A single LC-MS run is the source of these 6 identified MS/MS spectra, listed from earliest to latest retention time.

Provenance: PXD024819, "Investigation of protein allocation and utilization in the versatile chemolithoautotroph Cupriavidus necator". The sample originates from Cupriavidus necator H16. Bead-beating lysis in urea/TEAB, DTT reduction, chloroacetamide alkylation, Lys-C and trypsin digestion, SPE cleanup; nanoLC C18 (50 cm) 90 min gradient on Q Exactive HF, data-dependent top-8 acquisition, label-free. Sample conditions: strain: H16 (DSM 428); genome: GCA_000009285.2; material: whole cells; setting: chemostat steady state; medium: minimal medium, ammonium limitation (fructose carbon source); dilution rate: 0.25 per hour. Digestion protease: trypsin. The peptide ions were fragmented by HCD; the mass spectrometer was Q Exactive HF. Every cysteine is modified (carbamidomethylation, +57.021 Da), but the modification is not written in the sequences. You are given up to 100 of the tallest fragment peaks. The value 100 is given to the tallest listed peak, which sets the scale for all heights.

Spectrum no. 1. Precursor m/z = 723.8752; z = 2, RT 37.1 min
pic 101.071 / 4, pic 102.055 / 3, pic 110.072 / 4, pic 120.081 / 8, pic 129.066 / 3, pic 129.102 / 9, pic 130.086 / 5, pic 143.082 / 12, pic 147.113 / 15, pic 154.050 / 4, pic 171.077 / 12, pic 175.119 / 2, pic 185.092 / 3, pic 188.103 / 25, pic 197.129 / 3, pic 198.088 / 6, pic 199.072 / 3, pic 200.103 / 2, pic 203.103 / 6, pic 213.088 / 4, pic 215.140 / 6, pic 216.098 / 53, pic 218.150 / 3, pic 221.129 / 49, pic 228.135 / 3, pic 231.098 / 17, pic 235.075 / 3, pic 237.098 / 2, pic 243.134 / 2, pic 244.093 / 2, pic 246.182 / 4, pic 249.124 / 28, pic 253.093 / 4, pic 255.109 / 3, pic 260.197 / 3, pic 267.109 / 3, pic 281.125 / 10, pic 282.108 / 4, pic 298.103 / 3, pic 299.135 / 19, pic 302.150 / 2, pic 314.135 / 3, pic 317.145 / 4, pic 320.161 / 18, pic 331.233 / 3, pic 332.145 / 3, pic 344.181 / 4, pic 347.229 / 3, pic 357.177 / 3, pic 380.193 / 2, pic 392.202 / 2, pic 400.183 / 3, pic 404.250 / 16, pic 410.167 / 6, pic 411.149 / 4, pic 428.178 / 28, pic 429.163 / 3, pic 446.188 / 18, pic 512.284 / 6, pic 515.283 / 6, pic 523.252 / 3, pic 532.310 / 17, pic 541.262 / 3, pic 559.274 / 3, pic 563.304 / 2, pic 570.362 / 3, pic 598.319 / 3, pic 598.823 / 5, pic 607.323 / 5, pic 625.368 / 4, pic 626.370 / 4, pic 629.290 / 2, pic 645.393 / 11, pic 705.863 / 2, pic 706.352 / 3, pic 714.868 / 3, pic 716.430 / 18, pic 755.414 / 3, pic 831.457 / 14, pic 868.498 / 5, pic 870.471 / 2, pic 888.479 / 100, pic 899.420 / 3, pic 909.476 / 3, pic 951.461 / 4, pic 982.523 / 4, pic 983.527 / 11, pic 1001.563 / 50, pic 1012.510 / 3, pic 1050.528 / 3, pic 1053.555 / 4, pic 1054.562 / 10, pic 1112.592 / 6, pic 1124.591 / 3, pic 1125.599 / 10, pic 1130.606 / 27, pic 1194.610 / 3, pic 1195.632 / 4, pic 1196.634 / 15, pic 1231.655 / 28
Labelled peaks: 101.07 [Imm-Q]; 102.06 [Imm-E]; 129.10 [y1-H2O]; 130.09 [y1-NH3]; 147.11 [y1]; 185.09 [int TT-H2O]; 188.10 [a2]; 198.09 [b2-H2O]; 199.07 [b2-NH3]; 203.10 [int TT]; 213.09 [int TE-H2O]; 215.14 [int EI-CO]; 216.10 [b2]; 231.10 [int TE]; 243.13 [int EI]; 244.09 [int GDA]; 260.20 [y2]; 299.14 [b3-H2O]; 314.14 [int TTE-H2O]; 317.15 [b3]; 332.15 [int TTE]; 344.18 [int TEI]; 347.23 [y3]; 357.18 [int IGDA]; 404.25 [y4]; 428.18 [b4-H2O]; 429.16 [b4-NH3]; 446.19 [b4]; 515.28 [y5-NH3]; 532.31 [y5]; 541.26 [b5-H2O]; 559.27 [b5]; 607.32 [y12-H2O^2]; 645.39 [y6]; 714.87 [precursor-H2O^2]; 716.43 [y7]; 831.46 [y8]; 870.47 [y9-H2O]; 888.48 [y9]; 1001.56 [y10]; 1112.59 [y11-H2O]; 1130.61 [y11]; 1231.66 [y12]
Suggested sequence: NTTEIGDAIQGSIK, 99%
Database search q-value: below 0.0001 | Organism: Cupriavidus necator | Order not shown by the fragments: N1-T2
Probably co-isolated: TFAAADLELHEVK, 2+, precursor 722.38. Ions: 246.18 [y2]; 249.12 [b2]; 320.16 [b3]; 512.28 [y4]; 625.37 [y5]; 982.52 [y8]; 1053.56 [y9]; 1124.59 [y10]; 1195.63 [y11]

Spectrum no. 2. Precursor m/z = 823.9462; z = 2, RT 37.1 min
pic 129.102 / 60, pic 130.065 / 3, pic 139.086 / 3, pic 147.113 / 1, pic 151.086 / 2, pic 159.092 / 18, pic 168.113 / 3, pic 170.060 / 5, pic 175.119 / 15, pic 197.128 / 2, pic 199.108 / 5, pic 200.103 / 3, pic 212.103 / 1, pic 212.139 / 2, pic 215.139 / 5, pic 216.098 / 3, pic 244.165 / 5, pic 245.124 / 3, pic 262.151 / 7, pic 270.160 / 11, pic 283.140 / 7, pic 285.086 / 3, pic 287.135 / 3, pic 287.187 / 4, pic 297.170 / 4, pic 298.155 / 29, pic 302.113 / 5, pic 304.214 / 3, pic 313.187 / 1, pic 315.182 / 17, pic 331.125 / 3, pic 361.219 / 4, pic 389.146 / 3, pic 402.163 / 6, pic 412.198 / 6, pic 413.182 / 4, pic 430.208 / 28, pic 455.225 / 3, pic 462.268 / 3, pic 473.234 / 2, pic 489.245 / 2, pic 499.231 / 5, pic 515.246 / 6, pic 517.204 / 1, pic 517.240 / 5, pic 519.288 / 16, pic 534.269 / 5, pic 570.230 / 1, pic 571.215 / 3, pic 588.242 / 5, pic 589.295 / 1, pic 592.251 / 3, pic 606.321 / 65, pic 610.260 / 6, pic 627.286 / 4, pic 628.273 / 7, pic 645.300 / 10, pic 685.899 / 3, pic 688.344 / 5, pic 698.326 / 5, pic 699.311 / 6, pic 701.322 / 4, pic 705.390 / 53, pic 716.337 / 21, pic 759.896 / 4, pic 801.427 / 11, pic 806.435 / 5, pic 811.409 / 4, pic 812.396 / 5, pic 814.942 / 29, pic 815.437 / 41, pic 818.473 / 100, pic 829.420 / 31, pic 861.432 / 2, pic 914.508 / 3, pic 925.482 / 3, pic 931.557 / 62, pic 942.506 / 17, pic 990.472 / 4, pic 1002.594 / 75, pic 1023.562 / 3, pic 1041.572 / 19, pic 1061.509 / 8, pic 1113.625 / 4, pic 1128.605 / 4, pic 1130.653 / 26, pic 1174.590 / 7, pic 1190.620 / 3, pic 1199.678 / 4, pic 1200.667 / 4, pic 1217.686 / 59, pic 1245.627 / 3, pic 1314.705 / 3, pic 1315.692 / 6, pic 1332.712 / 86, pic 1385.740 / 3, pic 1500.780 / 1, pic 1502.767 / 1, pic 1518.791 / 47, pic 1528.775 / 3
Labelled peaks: 159.09 [Imm-W]; 175.12 [y1]; 200.10 [int QA]; 216.10 [int SQ]; 245.12 [y2-NH3]; 262.15 [y2]; 287.14 [int SQA]; 287.19 [a2]; 297.17 [b2-H2O]; 298.16 [b2-NH3]; 302.11 [int WD]; 313.19 [int QAI]; 315.18 [b2]; 331.13 [int DSQ]; 361.22 [y3]; 389.15 [int WDS]; 402.16 [int DSQA]; 412.20 [b3-H2O]; 413.18 [b3-NH3]; 430.21 [b3]; 462.27 [y4]; 489.25 [a4]; 499.23 [b4-H2O]; 517.20 [int WDSQ]; 517.24 [b4]; 519.29 [y5]; 589.30 [y6-NH3]; 606.32 [y6]; 627.29 [b5-H2O]; 628.27 [b5-NH3]; 645.30 [b5]; 688.34 [a6]; 698.33 [b6-H2O]; 699.31 [b6-NH3]; 705.39 [y7]; 716.34 [b6]; 759.90 [y14^2]; 801.43 [a7]; 811.41 [b7-H2O]; 812.40 [b7-NH3]; 814.94 [precursor-H2O^2]; 815.44 [precursor-NH3^2]; 818.47 [y8]; 829.42 [b7]; 914.51 [a8]; 925.48 [b8-NH3]; 931.56 [y9]; 942.51 [b8]; 1002.59 [y10]; 1023.56 [b9-H2O]; 1041.57 [b9]; 1113.63 [y11-NH3]; 1128.61 [b10]; 1130.65 [y11]; 1199.68 [y12-H2O]; 1200.67 [y12-NH3]; 1217.69 [y12]; 1314.71 [y13-H2O]; 1315.69 [y13-NH3]; 1332.71 [y13]; 1385.74 [b13]; 1500.78 [y14-H2O]; 1518.79 [y14]
Suggested sequence: KWDSQAILVSGTVSR, 99%
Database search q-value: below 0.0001 | Organism: Cupriavidus necator | Order not shown by the fragments: none

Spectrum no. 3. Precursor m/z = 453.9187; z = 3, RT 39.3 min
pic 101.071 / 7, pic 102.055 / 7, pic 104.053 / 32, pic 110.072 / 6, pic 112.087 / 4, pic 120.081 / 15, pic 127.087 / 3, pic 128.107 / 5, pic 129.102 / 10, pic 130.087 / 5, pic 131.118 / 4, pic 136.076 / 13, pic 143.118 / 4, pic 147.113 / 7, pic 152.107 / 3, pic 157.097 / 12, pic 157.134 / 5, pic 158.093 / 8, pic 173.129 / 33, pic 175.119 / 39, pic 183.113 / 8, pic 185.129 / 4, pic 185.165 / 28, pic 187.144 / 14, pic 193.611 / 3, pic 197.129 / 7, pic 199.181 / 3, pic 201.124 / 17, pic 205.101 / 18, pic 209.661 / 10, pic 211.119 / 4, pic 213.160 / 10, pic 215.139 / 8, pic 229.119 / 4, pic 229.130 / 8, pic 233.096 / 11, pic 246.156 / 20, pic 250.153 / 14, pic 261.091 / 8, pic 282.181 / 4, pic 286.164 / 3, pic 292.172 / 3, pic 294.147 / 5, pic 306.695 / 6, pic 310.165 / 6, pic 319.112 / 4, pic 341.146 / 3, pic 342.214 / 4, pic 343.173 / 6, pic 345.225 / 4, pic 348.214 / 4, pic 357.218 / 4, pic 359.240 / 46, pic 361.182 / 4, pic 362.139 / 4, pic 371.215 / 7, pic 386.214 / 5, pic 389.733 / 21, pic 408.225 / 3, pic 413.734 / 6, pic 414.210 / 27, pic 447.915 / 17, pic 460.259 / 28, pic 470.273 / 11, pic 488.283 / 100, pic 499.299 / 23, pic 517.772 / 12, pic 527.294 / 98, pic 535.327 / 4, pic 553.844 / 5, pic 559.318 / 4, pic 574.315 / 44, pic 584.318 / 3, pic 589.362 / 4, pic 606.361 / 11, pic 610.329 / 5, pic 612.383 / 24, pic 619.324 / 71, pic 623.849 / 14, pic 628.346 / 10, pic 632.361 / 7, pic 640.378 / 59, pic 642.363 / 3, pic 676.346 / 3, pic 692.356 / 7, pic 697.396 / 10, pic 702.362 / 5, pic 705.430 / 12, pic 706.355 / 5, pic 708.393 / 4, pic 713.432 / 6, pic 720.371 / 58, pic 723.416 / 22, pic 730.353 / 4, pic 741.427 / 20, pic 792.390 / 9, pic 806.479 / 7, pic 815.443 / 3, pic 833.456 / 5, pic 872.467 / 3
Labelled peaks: 102.06 [Imm-E]; 104.05 [Imm-M]; 112.09 [Imm-R-NH3]; 157.13 [int AL-CO]; 158.09 [y1-NH3]; 175.12 [y1]; 185.13 [int AL]; 187.14 [int LT-CO]; 197.13 [int LT-H2O]; 205.10 [int TM-CO]; 211.12 [b2-NH3]; 215.14 [int LT]; 229.13 [y2-NH3]; 233.10 [int TM]; 246.16 [y2]; 261.09 [int ME]; 310.17 [y5^2]; 342.21 [y3-NH3]; 343.17 [b3]; 359.24 [y3]; 362.14 [int TME]; 371.22 [b7^2]; 386.21 [a4]; 408.23 [y7-H2O^2]; 414.21 [b4]; 447.92 [precursor-H2O^3]; 470.27 [y4-H2O]; 488.28 [y4]; 499.30 [a5]; 527.29 [b5]; 584.32 [b11-H2O^2]; 612.38 [a6]; 619.32 [y5]; 640.38 [b6]; 702.36 [y6-H2O]; 713.43 [a7]; 720.37 [y6]; 723.42 [b7-H2O]; 741.43 [b7]; 815.44 [y7-H2O]; 833.46 [y7]; 872.47 [b8]
Suggested sequence: ARDALLTMELAR, 99%
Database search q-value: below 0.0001 | Organism: Cupriavidus necator | Order not shown by the fragments: A1-D3

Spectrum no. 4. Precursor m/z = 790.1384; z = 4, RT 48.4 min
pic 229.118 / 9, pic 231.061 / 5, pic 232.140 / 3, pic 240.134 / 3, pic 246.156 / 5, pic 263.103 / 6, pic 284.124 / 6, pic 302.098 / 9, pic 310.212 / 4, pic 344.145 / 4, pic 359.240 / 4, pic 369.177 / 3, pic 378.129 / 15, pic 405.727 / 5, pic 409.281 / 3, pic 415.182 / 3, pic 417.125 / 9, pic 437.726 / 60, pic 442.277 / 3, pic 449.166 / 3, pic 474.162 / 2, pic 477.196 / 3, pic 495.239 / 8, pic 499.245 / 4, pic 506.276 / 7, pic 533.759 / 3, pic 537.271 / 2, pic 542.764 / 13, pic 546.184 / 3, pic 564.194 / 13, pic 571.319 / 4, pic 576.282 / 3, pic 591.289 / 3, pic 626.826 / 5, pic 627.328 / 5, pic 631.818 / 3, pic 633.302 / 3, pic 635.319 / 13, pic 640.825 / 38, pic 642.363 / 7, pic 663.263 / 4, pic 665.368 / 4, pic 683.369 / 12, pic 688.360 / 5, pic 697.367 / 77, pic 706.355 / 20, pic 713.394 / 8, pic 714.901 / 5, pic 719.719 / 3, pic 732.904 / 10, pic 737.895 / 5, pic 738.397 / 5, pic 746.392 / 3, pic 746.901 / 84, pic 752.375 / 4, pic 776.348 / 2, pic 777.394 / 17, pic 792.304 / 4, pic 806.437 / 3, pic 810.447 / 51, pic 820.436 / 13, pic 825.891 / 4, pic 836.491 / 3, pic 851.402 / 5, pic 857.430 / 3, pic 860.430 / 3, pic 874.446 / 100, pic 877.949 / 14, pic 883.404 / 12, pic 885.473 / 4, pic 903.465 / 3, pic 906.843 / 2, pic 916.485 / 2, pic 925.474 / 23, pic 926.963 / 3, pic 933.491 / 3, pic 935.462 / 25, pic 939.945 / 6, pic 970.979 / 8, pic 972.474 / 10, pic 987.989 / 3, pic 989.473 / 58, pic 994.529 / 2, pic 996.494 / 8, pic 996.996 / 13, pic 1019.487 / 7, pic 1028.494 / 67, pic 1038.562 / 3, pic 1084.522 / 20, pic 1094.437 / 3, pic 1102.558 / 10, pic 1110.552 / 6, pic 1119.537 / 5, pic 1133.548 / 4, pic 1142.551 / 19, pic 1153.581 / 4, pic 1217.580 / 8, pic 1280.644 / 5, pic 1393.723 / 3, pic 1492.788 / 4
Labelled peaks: 229.12 [int DI]; 231.06 [int DD]; 240.13 [int PAA]; 246.16 [y2]; 263.10 [int FD]; 284.12 [int DPA]; 302.10 [int DDA]; 310.21 [int PVL]; 344.15 [int DID]; 359.24 [y3]; 369.18 [int PAAE]; 378.13 [int FDD]; 405.73 [y8-CH4SO^2]; 409.28 [int PVLV]; 415.18 [int DADI]; 417.13 [int DDAD]; 437.73 [y8^2]; 442.28 [y4-CH4SO]; 449.17 [int FDDA]; 477.20 [int VFDD]; 495.24 [y9^2]; 499.25 [b9^2]; 506.28 [y4]; 533.76 [b10-H2O^2]; 542.76 [b10^2]; 571.32 [y5-CH4SO]; 591.29 [b11^2]; 631.82 [b12-H2O^2]; 633.30 [b5]; 635.32 [y5]; 640.83 [b12^2]; 688.36 [b13-H2O^2]; 697.37 [b13^2]; 706.36 [y6]; 713.39 [y7-CH4SO]; 737.90 [b14-H2O^2]; 738.40 [b14-H2O^2 M+1]; 746.39 [b6]; 746.90 [b14^2]; 777.39 [y7]; 810.45 [y8-CH4SO]; 820.44 [b15^2]; 860.43 [b8]; 874.45 [y8]; 877.95 [b16^2]; 925.47 [y9-CH4SO]; 933.49 [b9-CH4SO]; 935.46 [b17^2]; 970.98 [b18^2]; 989.47 [y9]; 1019.49 [b19-H2O^2]; 1028.49 [b19^2]; 1038.56 [y10-CH4SO]; 1084.52 [b10]; 1102.56 [y10]; 1133.55 [b21-H2O^2]; 1142.55 [b21^2]; 1153.58 [y11-CH4SO]; 1217.58 [y11]; 1280.64 [b12]; 1393.72 [b13]; 1492.79 [b14]
Suggested sequence: RVTM[Oxidation]ELGGHSPVLVFDDADIDPAAEM[Oxidation]LAR, 99%
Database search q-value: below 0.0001 | Organism: Cupriavidus necator | Order not shown by the fragments: R1-E5, A28-R29

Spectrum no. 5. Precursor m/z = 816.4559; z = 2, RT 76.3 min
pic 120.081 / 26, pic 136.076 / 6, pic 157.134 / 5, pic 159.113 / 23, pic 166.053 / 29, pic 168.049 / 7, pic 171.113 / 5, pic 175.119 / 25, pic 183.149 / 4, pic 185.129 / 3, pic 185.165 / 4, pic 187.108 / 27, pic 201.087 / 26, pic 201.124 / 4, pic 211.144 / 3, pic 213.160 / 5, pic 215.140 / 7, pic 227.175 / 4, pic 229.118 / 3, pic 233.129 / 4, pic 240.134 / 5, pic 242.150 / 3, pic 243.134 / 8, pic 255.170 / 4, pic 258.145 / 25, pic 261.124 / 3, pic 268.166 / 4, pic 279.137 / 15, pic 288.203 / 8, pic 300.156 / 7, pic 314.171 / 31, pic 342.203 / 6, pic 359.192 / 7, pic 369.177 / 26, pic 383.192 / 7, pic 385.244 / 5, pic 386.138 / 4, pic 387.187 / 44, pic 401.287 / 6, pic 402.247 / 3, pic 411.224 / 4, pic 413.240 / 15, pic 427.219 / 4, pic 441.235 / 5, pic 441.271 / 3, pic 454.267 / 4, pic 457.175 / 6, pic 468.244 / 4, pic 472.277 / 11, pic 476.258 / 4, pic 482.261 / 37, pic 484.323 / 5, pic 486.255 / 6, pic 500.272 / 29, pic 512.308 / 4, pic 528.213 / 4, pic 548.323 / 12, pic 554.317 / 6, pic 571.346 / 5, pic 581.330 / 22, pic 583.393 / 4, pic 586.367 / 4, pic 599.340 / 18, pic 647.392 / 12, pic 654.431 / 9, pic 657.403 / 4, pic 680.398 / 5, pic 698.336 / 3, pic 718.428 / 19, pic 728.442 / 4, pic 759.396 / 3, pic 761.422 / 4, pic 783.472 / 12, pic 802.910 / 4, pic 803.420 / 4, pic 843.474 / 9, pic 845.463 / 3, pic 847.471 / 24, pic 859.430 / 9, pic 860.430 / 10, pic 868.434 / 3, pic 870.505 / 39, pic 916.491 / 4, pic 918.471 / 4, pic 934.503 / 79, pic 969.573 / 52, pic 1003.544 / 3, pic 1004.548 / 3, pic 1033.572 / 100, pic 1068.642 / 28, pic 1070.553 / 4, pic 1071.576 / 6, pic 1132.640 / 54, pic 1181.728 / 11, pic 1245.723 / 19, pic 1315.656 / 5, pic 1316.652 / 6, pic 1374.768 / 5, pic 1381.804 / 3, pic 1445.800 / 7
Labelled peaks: 159.11 [a2]; 171.11 [int VA]; 175.12 [y1]; 185.17 [int LV-CO]; 187.11 [b2]; 201.09 [int AE]; 213.16 [int LV]; 215.14 [int EL-CO]; 227.18 [int LL]; 240.13 [b3-H2O]; 243.13 [int EL]; 258.15 [b3]; 261.12 [int M[Oxidation]L]; 288.20 [y2]; 300.16 [int VAE]; 314.17 [int AEL]; 342.20 [int ELV]; 359.19 [a4]; 369.18 [b4-H2O]; 387.19 [b4]; 401.29 [y3]; 413.24 [int VAEL]; 441.27 [int ELVV]; 472.28 [a5]; 482.26 [b5-H2O]; 484.32 [y4-CH4SO]; 500.27 [b5]; 548.32 [y4]; 571.35 [a6]; 581.33 [b6-H2O]; 583.39 [y5-CH4SO]; 599.34 [b6]; 647.39 [y5]; 654.43 [y6-CH4SO]; 680.40 [b7-H2O]; 718.43 [y6]; 783.47 [y7-CH4SO]; 847.47 [y7]; 870.51 [y8-CH4SO]; 916.49 [y8-H2O]; 934.50 [y8]; 969.57 [y9-CH4SO]; 1033.57 [y9]; 1068.64 [y10-CH4SO]; 1132.64 [y10]; 1181.73 [y11-CH4SO]; 1245.72 [y11]; 1374.77 [y12]; 1381.80 [y13-CH4SO]; 1445.80 [y13]
Suggested sequence: SVAELVVSEAVM[Oxidation]LLR, 99%
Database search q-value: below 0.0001 | Organism: Cupriavidus necator | Order not shown by the fragments: S1-V2
Probably co-isolated: ISDEDLAGLFPTLDIDAALAQVR, 3+, precursor 815.10. Ions: 201.12 [b2]; 402.25 [y3]; 586.37 [y5]; 657.40 [y6]; 728.44 [y7]; 843.47 [y8]; 1071.58 [y10]

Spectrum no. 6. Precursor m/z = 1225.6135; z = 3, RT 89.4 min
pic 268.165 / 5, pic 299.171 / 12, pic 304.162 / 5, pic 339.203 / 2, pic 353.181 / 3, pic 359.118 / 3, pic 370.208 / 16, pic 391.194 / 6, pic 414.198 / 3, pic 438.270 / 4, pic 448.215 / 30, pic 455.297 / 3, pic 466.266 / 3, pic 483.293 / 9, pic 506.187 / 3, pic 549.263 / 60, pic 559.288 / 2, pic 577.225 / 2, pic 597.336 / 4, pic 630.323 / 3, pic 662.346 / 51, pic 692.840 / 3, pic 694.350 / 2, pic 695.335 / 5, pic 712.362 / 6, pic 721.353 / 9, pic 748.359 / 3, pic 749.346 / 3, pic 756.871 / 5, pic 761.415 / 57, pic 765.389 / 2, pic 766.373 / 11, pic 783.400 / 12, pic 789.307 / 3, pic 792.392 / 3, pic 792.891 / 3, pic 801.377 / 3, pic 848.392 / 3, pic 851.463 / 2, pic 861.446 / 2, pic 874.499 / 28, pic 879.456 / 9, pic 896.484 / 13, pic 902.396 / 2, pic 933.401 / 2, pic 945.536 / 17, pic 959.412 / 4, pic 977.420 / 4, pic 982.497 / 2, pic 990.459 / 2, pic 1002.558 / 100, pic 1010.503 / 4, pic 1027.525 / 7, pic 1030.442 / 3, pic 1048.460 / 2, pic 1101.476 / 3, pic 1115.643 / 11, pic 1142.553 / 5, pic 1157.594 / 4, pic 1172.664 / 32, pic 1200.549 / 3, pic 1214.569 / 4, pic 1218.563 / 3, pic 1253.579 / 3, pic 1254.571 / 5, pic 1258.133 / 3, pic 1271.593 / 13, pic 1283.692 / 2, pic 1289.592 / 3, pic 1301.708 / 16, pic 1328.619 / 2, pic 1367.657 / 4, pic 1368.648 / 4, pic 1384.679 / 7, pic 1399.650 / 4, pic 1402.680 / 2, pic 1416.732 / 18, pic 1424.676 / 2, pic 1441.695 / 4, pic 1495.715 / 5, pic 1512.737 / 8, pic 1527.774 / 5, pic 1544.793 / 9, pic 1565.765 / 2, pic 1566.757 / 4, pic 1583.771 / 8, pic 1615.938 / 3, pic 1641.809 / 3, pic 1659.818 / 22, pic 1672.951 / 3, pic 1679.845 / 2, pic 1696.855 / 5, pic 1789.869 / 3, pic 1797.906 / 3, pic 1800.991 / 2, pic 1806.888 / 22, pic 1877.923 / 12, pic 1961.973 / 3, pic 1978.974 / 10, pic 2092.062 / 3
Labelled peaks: 299.17 [b3]; 304.16 [y2]; 353.18 [b4-NH3]; 359.12 [int DQD]; 370.21 [b4]; 391.19 [y3]; 414.20 [int ALND]; 448.22 [y4]; 455.30 [a5]; 466.27 [b5-NH3]; 483.29 [b5]; 506.19 [int FDQD]; 549.26 [y5]; 597.34 [b6]; 662.35 [y6]; 694.35 [b7-H2O]; 695.34 [b7-NH3]; 712.36 [b7]; 761.42 [y7]; 765.39 [b8-H2O]; 766.37 [b8-NH3]; 783.40 [b8]; 874.50 [y8]; 879.46 [b9-NH3]; 896.48 [b9]; 945.54 [y9]; 1002.56 [y10]; 1010.50 [b10-NH3]; 1027.53 [b10]; 1115.64 [y11]; 1142.55 [b11]; 1172.66 [y12]; 1253.58 [b12-H2O]; 1254.57 [b12-NH3]; 1258.13 [y25-H2O^2]; 1271.59 [b12]; 1283.69 [y13-H2O]; 1301.71 [y13]; 1367.66 [b13-NH3]; 1384.68 [b13]; 1416.73 [y14]; 1424.68 [b14-NH3]; 1441.70 [b14]; 1495.72 [b15-NH3]; 1512.74 [b15]; 1527.77 [y15-NH3]; 1544.79 [y15]; 1565.77 [b16-H2O]; 1566.76 [b16-NH3]; 1583.77 [b16]; 1641.81 [y16-H2O]; 1659.82 [y16]; 1679.85 [b17-NH3]; 1696.86 [b17]; 1789.87 [y17-NH3]; 1797.91 [b18]; 1806.89 [y17]; 1877.92 [y18]; 1978.97 [y19]; 2092.06 [y20]
Suggested sequence: ALNALNDALMDELGAALTAFDQDEGIGAIVITGSER, 99%
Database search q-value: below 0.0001 | Organism: Cupriavidus necator | Order not shown by the fragments: A1-N3, E35-R36